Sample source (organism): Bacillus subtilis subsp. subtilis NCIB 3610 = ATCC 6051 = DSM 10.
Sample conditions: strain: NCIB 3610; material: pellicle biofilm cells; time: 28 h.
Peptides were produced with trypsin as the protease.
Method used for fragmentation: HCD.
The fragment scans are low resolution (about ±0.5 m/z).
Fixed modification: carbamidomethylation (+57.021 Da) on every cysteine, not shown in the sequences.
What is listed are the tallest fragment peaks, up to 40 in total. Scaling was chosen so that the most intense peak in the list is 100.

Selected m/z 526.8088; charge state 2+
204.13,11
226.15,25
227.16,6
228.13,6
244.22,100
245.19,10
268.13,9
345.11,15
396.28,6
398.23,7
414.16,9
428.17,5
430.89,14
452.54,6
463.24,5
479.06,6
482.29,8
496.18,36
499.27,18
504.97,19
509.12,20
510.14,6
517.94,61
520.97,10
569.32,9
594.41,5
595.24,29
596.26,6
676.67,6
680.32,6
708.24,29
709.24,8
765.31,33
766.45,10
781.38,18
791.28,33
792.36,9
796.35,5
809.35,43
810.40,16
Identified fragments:
244.22,y2 +PK
345.11,y3 +T
268.13,b2 +[Gln->pyro-Glu]-QR
496.18,b4 +LD
595.24,b5 +V
708.24,b6 +L
809.35,b7 +T
226.15,y2-H2O
479.06,b4-NH3
791.28,b7-H2O
680.32,a6
781.38,a7
517.94,precursor-H2O^2+
596.26,b5 isotope
709.24,b6 isotope
810.40,b7 isotope
First choice: [Gln->pyro-Glu]-QRLDVLTPK, probability 0.99
Theoretical neutral mass: 1051.6026 Da | Mass error: +0.4 ppm | Share of listed intensity explained: 64% | Protein's organism: Bacillus subtilis | Order not shown by the fragments: Q1-R2, L3-D4, P8-K9